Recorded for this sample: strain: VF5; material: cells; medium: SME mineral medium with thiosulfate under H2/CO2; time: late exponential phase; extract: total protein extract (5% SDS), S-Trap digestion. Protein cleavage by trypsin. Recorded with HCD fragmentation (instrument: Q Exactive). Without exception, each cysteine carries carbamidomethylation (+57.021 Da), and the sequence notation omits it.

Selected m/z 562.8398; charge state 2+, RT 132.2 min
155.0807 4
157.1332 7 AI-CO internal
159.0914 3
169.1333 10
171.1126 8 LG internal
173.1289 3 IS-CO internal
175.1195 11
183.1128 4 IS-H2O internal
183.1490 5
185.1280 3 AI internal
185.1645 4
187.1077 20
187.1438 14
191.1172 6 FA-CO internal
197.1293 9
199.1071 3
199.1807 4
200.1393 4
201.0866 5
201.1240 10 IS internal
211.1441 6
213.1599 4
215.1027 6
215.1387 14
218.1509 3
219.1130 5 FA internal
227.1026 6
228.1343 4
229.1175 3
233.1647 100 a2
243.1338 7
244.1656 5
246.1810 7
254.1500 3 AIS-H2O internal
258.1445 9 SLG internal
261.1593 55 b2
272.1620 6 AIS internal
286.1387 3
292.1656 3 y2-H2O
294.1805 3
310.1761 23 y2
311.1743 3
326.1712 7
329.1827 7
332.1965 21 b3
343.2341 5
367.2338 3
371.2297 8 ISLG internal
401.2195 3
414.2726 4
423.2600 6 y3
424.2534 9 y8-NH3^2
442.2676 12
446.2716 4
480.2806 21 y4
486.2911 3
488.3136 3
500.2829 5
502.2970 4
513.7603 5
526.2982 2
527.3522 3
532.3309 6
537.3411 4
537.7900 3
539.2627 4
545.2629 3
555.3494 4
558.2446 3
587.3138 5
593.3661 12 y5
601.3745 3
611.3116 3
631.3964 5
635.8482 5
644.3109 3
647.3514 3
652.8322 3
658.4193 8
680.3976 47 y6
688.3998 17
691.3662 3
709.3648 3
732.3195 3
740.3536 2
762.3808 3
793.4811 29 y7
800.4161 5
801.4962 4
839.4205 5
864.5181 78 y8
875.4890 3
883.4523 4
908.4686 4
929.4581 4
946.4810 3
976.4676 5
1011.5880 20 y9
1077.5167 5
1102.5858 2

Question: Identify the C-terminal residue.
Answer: K = lysine.

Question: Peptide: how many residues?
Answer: 10 residues in total.

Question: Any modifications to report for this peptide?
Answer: No.

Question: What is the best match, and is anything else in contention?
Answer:
#1 LFAISLGIYK | 0.99

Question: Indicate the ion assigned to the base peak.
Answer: Ion a2 is the peak at m/z 233.1647: the first 2 residues (LF), charge 1+, minus CO.

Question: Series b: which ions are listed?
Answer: b2 and b3.